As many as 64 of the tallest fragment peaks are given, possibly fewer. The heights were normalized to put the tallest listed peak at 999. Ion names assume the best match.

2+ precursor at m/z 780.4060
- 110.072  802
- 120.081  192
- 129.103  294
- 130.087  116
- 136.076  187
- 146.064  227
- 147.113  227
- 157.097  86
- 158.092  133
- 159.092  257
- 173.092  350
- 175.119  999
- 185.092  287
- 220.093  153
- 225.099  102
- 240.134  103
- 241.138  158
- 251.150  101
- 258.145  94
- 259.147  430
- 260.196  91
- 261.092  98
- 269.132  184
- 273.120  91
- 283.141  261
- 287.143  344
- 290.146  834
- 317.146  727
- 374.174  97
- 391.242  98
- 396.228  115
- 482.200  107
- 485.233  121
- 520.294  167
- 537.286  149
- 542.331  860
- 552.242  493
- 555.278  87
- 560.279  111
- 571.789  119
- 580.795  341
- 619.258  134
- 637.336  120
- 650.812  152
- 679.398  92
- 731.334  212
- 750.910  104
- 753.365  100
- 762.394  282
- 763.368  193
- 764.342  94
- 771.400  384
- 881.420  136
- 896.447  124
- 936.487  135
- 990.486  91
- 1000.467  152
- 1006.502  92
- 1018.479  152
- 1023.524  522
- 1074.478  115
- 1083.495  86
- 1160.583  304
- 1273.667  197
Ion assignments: 110.072: immonium H, 129.103: y1-H2O, 130.087: y1-NH3, 146.064: a1, 147.113: y1, 225.099: int(HS), 251.150: int(LH), 259.147: a2, 260.196: y2, 269.132: b2-H2O, 283.141: int(PGQ), 287.143: b2, 396.228: int(PGQL), 482.200: int(HSEQ), 537.286: b4, 542.331: y5, 571.789: y10-H2O++, 580.795: y10++, 637.336: y11++, 650.812: b11++, 753.365: b6, 771.400: parent-H2O++, 881.420: b7, 936.487: y8, 990.486: a8, 1000.467: b8-H2O, 1006.502: y9-NH3, 1018.479: b8, 1023.524: y9, 1160.583: y10, 1273.667: y11
Candidate: (+26)-M(ox)LLHSEQHPGQLK - 50%

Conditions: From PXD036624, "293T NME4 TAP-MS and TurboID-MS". Taxonomy: Homo sapiens. Recorded for this sample: strain: HEK293T; material: cells; treatment: bait: NME4. Proteolysis was carried out with trypsin. Instrument = Q Exactive HF; fragmentation = HCD.